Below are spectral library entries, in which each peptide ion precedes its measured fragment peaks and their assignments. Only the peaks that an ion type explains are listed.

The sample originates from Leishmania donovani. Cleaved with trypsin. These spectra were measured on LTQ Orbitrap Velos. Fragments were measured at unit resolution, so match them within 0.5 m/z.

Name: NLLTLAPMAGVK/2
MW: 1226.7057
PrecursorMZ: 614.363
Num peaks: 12
341.24 41 b3
357.17 24 y4-NH3
424.27 27 b4-H2O
442.28 36 b4
537.43 41 b5-H2O
555.40 30 b5
626.36 19 b6
673.41 99 y7
786.43 85 y8
887.42 100 y9
1000.58 44 y10
1081.61 15 b11
How sure: 99%